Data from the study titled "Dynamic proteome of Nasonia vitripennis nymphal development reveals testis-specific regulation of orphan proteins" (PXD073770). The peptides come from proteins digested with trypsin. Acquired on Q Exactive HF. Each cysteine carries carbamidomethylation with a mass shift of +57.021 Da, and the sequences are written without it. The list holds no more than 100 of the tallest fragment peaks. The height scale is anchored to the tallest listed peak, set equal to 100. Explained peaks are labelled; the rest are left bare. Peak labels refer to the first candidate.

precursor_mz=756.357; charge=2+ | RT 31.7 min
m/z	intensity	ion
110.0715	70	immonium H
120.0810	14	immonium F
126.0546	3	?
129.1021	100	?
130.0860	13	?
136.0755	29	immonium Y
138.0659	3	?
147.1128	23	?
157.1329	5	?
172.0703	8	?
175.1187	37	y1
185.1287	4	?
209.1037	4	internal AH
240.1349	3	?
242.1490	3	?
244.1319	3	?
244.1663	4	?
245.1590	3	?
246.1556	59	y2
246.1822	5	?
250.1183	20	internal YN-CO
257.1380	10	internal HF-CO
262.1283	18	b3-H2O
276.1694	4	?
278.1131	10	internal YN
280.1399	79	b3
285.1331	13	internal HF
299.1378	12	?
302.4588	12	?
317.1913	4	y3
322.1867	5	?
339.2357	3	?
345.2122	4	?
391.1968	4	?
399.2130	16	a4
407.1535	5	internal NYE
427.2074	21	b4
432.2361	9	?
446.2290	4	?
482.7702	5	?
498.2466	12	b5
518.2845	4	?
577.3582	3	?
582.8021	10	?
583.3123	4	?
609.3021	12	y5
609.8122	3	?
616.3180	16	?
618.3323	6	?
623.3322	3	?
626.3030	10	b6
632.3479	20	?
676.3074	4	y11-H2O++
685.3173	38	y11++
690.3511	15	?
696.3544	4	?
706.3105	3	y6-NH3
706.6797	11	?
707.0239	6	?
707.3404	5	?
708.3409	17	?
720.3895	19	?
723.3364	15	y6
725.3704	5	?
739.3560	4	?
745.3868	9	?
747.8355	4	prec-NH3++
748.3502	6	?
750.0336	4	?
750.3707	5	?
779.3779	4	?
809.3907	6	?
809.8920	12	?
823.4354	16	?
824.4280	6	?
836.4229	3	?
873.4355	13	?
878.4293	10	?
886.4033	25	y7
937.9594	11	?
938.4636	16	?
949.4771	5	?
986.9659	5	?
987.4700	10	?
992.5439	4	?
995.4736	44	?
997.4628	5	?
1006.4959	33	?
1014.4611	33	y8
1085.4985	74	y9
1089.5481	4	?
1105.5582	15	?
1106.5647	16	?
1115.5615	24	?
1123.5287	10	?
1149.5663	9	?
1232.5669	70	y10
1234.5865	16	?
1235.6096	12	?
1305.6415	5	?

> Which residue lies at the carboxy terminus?
Arginine, i.e. R.

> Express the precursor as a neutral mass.
M = (m/z − 1.00728) × 2 = 1510.699 Da.

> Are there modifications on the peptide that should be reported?
Negative.

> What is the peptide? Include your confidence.
- AAHFAQYNYEAAR [99%]

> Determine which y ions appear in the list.
y1, y2, y3, y5, y6, y7, y8, y9, y10 and y11.